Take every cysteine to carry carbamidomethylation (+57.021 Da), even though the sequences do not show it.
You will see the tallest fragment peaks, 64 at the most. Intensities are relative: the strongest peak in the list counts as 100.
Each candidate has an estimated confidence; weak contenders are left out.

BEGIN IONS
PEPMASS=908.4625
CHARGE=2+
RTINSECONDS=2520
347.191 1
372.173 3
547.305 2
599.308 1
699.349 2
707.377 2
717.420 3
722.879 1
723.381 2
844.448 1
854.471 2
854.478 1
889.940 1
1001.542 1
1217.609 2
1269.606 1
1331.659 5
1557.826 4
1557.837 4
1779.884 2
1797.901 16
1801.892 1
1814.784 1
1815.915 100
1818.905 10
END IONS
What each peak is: 347.19 [y3], 547.31 [y5], 717.42 [y7], 854.47 [y8], 1001.54 [y9], 1217.61 [y11], 1331.66 [y12], 722.88 [y13²⁺], 1557.83 [y14], 372.17 [b3], 599.31 [b5], 1269.61 [b11], 1815.92 [parent], 723.38 [y13²⁺+i]
Top candidate: EELLNTDFHGITVAEK
Estimated confidence: 90%
Modifications: none
Precursor error: +3.0 ppm
Share of listed intensity explained: 75%
Bonds covered: 9 of 15
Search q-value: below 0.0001
Source protein: Elongation factor Ts (tsf, A0A3M7L7Q4)
Neutral mass: 1814.910 Da
Order taken from the database: T6-D7, G10-I11, T12-V13, A14-K16

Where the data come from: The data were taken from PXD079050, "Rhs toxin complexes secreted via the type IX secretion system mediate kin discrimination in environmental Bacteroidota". Sampled organism(s): Chryseobacterium nematophagum. Cleaved with trypsin. The spectra were recorded on timsTOF HT.